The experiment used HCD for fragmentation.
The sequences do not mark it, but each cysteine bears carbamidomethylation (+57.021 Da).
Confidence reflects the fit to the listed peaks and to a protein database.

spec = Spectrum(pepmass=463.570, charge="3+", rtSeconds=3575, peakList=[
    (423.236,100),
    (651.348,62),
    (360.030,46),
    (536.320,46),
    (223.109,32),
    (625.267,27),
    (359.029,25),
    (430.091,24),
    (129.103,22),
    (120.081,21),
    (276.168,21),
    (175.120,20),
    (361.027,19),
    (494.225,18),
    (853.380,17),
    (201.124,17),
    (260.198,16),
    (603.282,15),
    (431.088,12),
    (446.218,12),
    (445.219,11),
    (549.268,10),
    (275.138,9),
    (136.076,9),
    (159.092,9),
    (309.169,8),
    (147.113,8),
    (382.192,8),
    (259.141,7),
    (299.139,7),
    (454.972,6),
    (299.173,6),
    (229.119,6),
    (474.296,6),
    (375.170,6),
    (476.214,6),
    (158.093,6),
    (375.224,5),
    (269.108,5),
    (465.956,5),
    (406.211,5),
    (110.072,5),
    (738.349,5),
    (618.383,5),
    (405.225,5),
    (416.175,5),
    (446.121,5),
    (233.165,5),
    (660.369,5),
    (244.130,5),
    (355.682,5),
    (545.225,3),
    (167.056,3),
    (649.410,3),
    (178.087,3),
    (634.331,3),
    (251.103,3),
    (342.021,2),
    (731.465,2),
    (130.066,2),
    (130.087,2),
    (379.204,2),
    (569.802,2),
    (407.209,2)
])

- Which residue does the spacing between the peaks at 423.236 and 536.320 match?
  The spacing of 113.084 matches leucine or isoleucine (L/I), whose residue mass is 113.084.

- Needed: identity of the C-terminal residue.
  That is arginine (R).

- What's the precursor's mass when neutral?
  1387.688 Da, found by subtracting 1.00728 from the m/z and multiplying the difference by 3.

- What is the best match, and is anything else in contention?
  SYKDMLDIFTR
Confidence: 0.99

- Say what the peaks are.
  120.081 [Imm-F], 136.076 [Imm-Y], 158.093 [y1-NH3], 175.120 [y1], 201.124 [int. LD-CO], 223.109 [a2], 229.119 [int. LD], 244.130 [int. KD], 251.103 [b2], 259.141 [y2-NH3], 276.168 [y2], 375.170 [int. KDM], 405.225 [y3-H2O], 406.211 [y3-NH3], 423.236 [y3], 476.214 [b4-H2O], 494.225 [b4], 536.320 [y4], 569.802 [y9++], 625.267 [b5], 651.348 [y5], 738.349 [b6], 853.380 [b7]

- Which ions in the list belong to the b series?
  b2, b4, b5, b6 and b7.

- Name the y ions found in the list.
  y1, y2, y3, y4, y5 and y9.

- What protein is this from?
  Signal peptide peptidase-like 2B (SPPL2B, Q8TCT7), residues 144 to 154.